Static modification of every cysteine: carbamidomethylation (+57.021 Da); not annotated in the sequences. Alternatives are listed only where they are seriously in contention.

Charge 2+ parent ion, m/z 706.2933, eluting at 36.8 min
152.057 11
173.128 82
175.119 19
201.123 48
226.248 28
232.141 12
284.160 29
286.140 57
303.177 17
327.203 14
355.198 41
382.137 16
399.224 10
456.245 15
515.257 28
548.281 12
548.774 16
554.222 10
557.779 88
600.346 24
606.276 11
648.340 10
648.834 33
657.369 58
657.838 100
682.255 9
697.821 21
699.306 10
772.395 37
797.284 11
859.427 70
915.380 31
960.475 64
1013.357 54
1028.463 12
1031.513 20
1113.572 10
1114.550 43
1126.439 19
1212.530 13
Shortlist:
  ADVLSEDS[Phospho]PGEGR - confident
Theoretical neutral mass: 1410.5664 Da
Error: +4.0 ppm
Bonds covered: 7 of 12
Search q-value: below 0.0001
Residues whose order the peaks leave open: A1-V3, S5-E6, P9-E11
Peak labels:
mz,ion
286.140,b3
1013.357,y9
915.380,y9-H3PO4
515.257,y5
1126.439,y10
175.119,y1
232.141,y2
1028.463,y10-H3PO4
797.284,y7
399.224,b4
699.306,y7-H3PO4
682.255,y6

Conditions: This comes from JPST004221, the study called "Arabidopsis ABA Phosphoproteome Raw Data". The sample material stems from Arabidopsis thaliana. The sample: strain: Col-0; genotype: wild type; material: root; treatment: abscisic acid (ABA); dose: 50 µM; time: 0 min; extract: phosphopeptide enrichment (HAMMOC). enzyme=trypsin. MS/MS on Q Exactive, fragmentation by HCD.